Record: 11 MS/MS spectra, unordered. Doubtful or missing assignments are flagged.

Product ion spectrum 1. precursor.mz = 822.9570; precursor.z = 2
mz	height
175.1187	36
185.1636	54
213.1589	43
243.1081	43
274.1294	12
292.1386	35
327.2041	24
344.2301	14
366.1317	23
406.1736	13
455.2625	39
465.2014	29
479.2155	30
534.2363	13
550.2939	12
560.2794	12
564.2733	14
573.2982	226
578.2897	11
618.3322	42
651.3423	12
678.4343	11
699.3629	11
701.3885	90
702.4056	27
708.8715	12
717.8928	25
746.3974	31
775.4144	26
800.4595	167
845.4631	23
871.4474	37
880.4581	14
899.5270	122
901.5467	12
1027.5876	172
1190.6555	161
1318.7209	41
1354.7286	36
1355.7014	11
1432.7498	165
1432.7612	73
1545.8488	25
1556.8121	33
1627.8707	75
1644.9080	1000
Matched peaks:
175.1187 → y1
185.1636 → a2
213.1589 → b2
243.1081 → int. NQ
327.2041 → b3
406.1736 → int. NQY
455.2625 → b4
573.2982 → y5
618.3322 → b5
651.3423 → y11-NH3(2+)
701.3885 → y6
746.3974 → b6
800.4595 → y7
845.4631 → b7
899.5270 → y8
1027.5876 → y9
1190.6555 → y10
1318.7209 → y11
1432.7498 → y12
1545.8488 → y13
1644.9080 → p
Peptide matches:
  VINQYQVVKPTAER	99%
Formula: C73H121N21O22; Protein: Ubiquitin carboxyl-terminal hydrolase 10 (USP10, Q14694); Location: 772-785; Organism: Homo sapiens

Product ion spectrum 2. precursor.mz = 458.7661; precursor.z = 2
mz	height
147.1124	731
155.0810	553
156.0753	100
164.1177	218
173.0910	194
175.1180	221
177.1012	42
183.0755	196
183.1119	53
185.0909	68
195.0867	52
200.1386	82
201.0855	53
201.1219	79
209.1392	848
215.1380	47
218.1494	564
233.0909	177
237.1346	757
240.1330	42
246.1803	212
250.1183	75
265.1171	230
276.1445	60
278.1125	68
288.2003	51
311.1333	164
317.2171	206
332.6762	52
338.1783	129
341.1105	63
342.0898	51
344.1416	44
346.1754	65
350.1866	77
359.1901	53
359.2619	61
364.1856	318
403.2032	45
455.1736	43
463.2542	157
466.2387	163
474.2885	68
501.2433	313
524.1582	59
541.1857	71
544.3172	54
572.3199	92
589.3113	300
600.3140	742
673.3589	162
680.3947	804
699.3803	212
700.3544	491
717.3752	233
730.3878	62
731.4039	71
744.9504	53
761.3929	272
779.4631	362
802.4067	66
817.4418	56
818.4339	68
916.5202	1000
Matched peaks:
147.1124 → y1
200.1386 → y2-H2O
201.1219 → y2-NH3
209.1392 → a2
218.1494 → y2
237.1346 → b2
265.1171 → int. TY
317.2171 → y3
338.1783 → b3
346.1754 → int. VTY-H2O
364.1856 → int. VTY
463.2542 → int. VTYV
501.2433 → b4
572.3199 → a5
600.3140 → b5
680.3947 → y6
699.3803 → b6
779.4631 → y7
916.5202 → p
Peptide matches:
  HVTYVVAK	99%
Formula: C43H69N11O11; Protein: pre-rRNA 2'-O-ribose RNA methyltransferase FTSJ3 (FTSJ3, Q8IY81); Location: 797-804; Organism: Homo sapiens

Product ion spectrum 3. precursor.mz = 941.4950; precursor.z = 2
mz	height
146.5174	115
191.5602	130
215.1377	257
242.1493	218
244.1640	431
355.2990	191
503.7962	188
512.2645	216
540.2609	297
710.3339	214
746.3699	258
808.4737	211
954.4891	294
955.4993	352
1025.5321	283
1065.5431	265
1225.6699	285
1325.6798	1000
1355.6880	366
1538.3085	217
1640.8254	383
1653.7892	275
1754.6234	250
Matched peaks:
215.1377 → b2
244.1640 → y2
540.2609 → b5-NH3
710.3339 → y6
1065.5431 → y9
1325.6798 → y11
Peptide matches:
  LTDNIFLEILYSTDPK	90%
Formula: C87H136N18O28; Protein: Deoxynucleoside triphosphate triphosphohydrolase SAMHD1 (SAMHD1, Q9Y3Z3); Location: 422-437; Organism: Homo sapiens

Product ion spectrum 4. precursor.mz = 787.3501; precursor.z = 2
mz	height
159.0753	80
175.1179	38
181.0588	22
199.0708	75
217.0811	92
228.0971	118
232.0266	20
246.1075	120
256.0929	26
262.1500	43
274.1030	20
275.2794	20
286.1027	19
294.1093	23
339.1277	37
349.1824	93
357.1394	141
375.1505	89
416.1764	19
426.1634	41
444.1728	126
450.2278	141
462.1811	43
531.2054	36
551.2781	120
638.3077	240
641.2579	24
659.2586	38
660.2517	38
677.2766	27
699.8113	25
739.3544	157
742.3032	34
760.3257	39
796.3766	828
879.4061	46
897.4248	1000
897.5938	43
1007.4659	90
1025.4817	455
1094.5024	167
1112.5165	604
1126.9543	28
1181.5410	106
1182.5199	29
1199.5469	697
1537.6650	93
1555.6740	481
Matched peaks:
159.0753 → b2
175.1179 → y1
199.0708 → int. SE-H2O
217.0811 → int. SE
228.0971 → b3-H2O
246.1075 → b3
256.0929 → int. GSE-H2O
262.1500 → y2
274.1030 → int. GSE
349.1824 → y3
357.1394 → b4-H2O
375.1505 → b4
444.1728 → b5-H2O
450.2278 → y4
462.1811 → b5
531.2054 → b6-H2O
551.2781 → y5
638.3077 → y6
659.2586 → b7-H2O
677.2766 → b7
739.3544 → y7
796.3766 → y8
879.4061 → y9-H2O
897.4248 → y9
1007.4659 → y10-H2O
1025.4817 → y10
1094.5024 → y11-H2O
1112.5165 → y11
1181.5410 → y12-H2O
1182.5199 → y12-NH3
1199.5469 → y12
Peptide matches:
  TGSESSQTGTSTTSSR	99%
Formula: C58H100N20O31; Protein: Eukaryotic translation initiation factor 4B (EIF4B, P23588); Location: 420-435; Organism: Homo sapiens

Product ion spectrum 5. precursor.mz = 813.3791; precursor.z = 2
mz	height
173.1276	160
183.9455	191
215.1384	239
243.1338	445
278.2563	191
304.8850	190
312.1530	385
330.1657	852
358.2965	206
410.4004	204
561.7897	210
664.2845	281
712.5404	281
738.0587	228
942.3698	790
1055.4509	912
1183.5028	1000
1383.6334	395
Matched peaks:
215.1384 → a2
243.1338 → b2
312.1530 → b3-H2O
330.1657 → b3
664.2845 → y6
942.3698 → y8
1055.4509 → y9
1183.5028 → y10
1383.6334 → y12
Peptide matches:
  IESIQLMM(ox)DSETGR	60%
  IESIQLM(ox)MDSETGR	30%
Protein: RNA-binding protein 39 (RBM39, Q14498); Location: 276-289; Organism: Homo sapiens

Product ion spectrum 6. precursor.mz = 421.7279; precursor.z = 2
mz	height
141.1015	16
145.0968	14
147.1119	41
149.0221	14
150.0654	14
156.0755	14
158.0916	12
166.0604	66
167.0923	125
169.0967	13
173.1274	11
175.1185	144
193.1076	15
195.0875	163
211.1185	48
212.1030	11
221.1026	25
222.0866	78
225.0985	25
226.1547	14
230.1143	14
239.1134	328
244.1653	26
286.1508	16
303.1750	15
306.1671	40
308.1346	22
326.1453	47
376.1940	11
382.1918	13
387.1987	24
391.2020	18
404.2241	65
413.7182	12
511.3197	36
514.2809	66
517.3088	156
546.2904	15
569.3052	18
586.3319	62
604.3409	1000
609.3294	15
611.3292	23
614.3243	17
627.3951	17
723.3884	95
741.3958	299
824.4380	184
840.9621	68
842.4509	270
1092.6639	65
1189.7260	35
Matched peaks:
158.0916 → y1-NH3
175.1185 → y1
211.1185 → a2
212.1030 → int. TQ-H2O
221.1026 → b2-H2O
225.0985 → int. HS
230.1143 → int. TQ
239.1134 → b2
286.1508 → y2-NH3
303.1750 → y2
308.1346 → b3-H2O
326.1453 → b3
387.1987 → y3-NH3
404.2241 → y3
517.3088 → y4
586.3319 → y5-H2O
604.3409 → y5
723.3884 → y6-H2O
741.3958 → y6
842.4509 → p
Peptide matches:
  THSLTQR	99%
Formula: C34H59N13O12; Protein: Ataxin-7 (ATXN7, O15265); Location: 366-372; Organism: Homo sapiens

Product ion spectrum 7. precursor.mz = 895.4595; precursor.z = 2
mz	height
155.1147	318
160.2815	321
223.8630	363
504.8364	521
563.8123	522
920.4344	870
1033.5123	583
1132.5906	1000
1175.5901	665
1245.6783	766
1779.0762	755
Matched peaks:
1033.5123 → y9
1132.5906 → y10
1245.6783 → y11
Peptide matches:
  ASTVGEIVNLMSVDAQR	60%
  TGDAAQIVIGAGINMAMR at M+1	15%

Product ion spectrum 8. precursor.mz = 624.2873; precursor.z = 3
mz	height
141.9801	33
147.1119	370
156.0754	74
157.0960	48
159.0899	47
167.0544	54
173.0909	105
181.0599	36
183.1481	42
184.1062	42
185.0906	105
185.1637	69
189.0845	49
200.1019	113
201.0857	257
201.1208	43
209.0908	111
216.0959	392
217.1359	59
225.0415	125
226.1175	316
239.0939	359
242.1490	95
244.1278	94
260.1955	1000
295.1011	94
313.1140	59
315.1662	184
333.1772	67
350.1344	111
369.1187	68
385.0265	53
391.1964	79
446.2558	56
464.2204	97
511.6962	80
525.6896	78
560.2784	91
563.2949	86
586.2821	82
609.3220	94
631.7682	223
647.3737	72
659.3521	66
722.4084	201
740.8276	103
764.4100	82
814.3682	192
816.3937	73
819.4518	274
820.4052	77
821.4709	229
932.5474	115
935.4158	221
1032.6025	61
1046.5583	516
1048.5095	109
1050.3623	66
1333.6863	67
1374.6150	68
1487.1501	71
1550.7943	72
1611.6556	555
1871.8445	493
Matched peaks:
147.1119 → y1
216.0959 → b2
260.1955 → y2
315.1662 → b3
350.1344 → int. YAD
446.2558 → y4
609.3220 → y5
1611.6556 → b16
Peptide matches:
  NTVDVENGASM(ox)AGYADLK	90%
Formula: C77H123N21O31S; Protein: Coiled-coil domain-containing protein 126 (CCDC126, Q96EE4); Location: 66-83; Organism: Homo sapiens

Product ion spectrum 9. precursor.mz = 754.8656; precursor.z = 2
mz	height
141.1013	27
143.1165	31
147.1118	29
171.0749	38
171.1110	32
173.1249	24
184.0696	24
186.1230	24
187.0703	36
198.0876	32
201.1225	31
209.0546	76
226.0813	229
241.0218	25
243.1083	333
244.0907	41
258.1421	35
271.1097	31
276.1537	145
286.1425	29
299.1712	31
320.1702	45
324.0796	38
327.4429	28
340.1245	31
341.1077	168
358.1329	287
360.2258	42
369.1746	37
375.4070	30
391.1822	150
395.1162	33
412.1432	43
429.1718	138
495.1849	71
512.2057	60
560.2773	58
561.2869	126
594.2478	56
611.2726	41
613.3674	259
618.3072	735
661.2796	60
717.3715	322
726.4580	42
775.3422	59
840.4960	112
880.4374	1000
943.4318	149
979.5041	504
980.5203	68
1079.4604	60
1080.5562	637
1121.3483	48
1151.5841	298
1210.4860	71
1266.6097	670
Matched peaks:
143.1165 → int. GL-CO
147.1118 → y1
171.1110 → int. GL
187.0703 → int. DA
201.1225 → int. TV
226.0813 → b2-NH3
243.1083 → b2
244.0907 → int. QD
258.1421 → y2-H2O
276.1537 → y2
340.1245 → b3-H2O
341.1077 → b3-NH3
358.1329 → b3
391.1822 → y3
412.1432 → b4-NH3
429.1718 → b4
512.2057 → b5-H2O
561.2869 → y5
611.2726 → b6-H2O
618.3072 → y6
717.3715 → y7
880.4374 → y8
979.5041 → y9
1080.5562 → y10
1151.5841 → y11
1266.6097 → y12
Peptide matches:
  NQDATVYVGGLDEK	99%
Formula: C64H101N17O25; Protein: Splicing factor 3B subunit 4 (SF3B4, Q15427); Location: 10-23; Organism: Homo sapiens

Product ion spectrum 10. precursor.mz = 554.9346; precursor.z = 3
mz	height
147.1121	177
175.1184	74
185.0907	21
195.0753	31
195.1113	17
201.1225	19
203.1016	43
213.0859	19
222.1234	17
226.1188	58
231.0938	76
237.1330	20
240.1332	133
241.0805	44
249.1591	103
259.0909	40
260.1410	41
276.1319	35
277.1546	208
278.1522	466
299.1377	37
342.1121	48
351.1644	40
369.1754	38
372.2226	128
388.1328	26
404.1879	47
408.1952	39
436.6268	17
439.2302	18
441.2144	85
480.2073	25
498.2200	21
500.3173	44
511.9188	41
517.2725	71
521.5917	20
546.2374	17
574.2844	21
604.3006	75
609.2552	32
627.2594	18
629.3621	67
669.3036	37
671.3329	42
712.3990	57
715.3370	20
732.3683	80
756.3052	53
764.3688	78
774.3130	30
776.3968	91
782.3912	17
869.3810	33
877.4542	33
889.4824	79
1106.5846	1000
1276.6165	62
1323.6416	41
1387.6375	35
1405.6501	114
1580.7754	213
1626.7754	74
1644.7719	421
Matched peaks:
147.1121 → y1
185.0907 → b3-H2O(2+)
240.1332 → b2-H2O
369.1754 → b3-H2O
372.2226 → y3
388.1328 → int. EEE
498.2200 → b4-H2O
500.3173 → y4
511.9188 → y12(3+)
574.2844 → y9(2+)
627.2594 → b5-H2O
629.3621 → y5
712.3990 → y6-CH4SO
756.3052 → b6-H2O
774.3130 → b6
776.3968 → y6
869.3810 → b7-H2O
889.4824 → y7
1276.6165 → y10
1387.6375 → y11-H2O
1405.6501 → y11
Peptide matches:
  EKEEEELM(ox)EKPQK	99%
Formula: C69H115N17O28S; Protein: Protein Red (IK, Q13123); Location: 182-194; Organism: Homo sapiens

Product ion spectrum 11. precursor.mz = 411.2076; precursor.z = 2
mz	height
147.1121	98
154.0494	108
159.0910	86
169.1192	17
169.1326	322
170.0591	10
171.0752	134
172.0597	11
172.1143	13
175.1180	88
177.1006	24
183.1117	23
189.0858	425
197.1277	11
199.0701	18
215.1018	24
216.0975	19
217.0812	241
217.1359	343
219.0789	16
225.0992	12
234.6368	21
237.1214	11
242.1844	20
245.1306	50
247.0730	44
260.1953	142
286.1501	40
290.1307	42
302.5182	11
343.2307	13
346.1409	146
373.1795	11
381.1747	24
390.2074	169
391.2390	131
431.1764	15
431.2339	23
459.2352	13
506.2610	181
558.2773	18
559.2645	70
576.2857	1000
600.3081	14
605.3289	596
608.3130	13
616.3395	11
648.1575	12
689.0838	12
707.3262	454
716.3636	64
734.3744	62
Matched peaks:
147.1121 → y1
189.0858 → a2
199.0701 → b2-H2O
217.0812 → b2
242.1844 → y2-H2O
260.1953 → y2
346.1409 → int. VDM
391.2390 → y3
431.1764 → b4
506.2610 → y4
605.3289 → y5
716.3636 → y6-H2O
734.3744 → y6
Peptide matches:
  SEVDMLK	99%
Formula: C34H60N8O13S

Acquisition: Derived from Homo sapiens. Digestion protease: trypsin. Measurements were performed with Q Exactive as the instrument. These are deconvoluted peaks, so an ion of higher charge, the precursor included, can appear at its 1+ m/z.